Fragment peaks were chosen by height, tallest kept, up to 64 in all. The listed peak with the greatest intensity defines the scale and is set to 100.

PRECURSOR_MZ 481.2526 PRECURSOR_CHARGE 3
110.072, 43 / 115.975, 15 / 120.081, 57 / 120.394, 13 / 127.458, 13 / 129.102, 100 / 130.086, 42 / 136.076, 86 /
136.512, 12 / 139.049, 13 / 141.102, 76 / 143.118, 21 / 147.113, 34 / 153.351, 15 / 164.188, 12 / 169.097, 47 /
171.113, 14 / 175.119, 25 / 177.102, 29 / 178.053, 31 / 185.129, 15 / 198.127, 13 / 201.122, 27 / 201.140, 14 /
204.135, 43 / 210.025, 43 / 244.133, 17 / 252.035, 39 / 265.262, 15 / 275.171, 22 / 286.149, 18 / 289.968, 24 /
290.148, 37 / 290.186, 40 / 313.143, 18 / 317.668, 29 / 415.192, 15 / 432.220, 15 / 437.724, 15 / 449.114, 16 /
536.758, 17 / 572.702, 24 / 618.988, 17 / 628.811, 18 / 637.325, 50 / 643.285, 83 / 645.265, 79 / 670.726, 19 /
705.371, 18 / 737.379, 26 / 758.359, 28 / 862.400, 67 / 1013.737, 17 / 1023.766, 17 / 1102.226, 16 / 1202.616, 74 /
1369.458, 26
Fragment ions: y1 = 147.113, y6 = 737.379, y7++ = 437.724, y10 = 1202.616, y11++ = 637.325, b2 = 169.097, b7 = 705.371, y1-H2O = 129.102, y1-NH3 = 130.086, y2-NH3 = 201.122, y9-NH3++ = 536.758, y11-NH3++ = 628.811, a2 = 141.102, imm H = 110.072, imm Y = 136.076
Leading candidate: APALTNHAE[Carbamidomethyl]YVAK
Reliability: doubtful, 30%
Close rivals: anything else, leaning, 70%
Observed mass: 1440.736 Da

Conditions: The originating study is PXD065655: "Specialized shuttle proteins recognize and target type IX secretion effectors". The sample material stems from Flavobacterium johnsoniae. Sample details: strain: CJ1827 (streptomycin-resistant derivative of ATCC 17061); material: cell lysate; medium: Casitone Yeast Extract (CYE); extract: anti-GFP co-immunoprecipitation after DSSO cross-linking. Protease: trypsin. The instrument in this experiment was Q Exactive Plus. Fragments with a clear isotope pattern were recalculated as singly charged ions.